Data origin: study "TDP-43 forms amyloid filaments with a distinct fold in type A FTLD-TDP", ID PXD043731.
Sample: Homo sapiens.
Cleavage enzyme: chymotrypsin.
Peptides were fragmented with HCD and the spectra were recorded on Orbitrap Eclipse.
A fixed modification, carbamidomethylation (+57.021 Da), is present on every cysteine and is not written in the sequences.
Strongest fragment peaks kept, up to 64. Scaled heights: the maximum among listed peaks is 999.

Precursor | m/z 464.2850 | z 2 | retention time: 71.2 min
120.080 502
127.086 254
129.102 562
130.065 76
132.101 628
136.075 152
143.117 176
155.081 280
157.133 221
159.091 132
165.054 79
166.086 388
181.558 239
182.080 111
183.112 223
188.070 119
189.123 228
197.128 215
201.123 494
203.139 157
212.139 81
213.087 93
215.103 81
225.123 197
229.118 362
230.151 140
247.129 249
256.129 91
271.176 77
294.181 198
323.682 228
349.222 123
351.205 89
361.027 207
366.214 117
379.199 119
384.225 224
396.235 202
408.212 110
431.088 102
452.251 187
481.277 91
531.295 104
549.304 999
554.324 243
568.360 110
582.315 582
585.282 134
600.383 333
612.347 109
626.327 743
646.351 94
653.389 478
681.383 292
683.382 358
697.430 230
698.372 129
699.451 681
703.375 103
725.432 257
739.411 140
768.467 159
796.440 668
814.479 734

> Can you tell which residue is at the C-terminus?
L/I, that is, leucine or isoleucine.

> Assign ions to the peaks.
y1 +I	132.10
y2 +A	203.14
y6	600.38
y7 +V	699.45
y8 +D	814.48
b2 +LD	229.12
b6	612.35
b7 +I	725.43
a2	201.12
a7	697.43

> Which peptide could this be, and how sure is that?
LDVARGIAI (probable) / LDRLNALL (outside chance)

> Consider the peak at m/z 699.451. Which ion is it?
m/z 699.451 is identified as y7, representing the last 7 residues (VARGIAI), charge 1+.

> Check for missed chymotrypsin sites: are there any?
Yes: after L1 (1 in all).

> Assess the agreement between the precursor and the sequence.
Theoretical m/z 464.2847; mass error +0.6 ppm.